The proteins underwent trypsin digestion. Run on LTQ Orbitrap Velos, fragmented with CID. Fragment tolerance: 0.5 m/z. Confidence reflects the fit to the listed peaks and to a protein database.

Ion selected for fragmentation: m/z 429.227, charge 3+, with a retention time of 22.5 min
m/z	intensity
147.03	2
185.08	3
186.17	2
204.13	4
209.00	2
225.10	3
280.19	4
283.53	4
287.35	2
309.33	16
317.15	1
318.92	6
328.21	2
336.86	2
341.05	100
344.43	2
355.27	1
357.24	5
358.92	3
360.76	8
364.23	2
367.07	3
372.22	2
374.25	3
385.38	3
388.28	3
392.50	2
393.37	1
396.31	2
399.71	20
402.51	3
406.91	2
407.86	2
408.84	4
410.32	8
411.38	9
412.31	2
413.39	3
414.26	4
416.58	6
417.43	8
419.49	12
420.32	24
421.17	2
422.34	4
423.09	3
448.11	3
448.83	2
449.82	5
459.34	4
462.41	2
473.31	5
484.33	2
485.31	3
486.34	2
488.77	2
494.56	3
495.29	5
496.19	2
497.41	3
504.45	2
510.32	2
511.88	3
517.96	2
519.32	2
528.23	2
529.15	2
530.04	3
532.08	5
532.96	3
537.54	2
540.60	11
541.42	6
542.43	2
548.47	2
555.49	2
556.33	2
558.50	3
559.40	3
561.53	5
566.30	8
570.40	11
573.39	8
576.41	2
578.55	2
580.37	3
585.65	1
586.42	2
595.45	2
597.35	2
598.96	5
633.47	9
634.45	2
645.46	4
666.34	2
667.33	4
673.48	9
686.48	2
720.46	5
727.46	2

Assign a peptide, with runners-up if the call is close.
HAAGTGAFNAAGIK
Estimated confidence: high

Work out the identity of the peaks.
  388.28 y4
  459.34 y5
  573.39 y6
  720.46 y7
  360.76 y7++
  280.19 b3
  495.29 b6
  566.30 b7
  570.40 b13++
  420.32 b5-H2O
  410.32 a5
  421.17 b5-H2O 13C
  496.19 b6 13C

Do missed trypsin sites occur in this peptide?
Missed cleavages: none.

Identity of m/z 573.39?
m/z 573.39 corresponds to y6, i.e. the last 6 residues (NAAGIK), charge 1+.

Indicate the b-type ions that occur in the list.
b3, b6, b7 and b13.

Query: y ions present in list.
y4, y5, y6 and y7.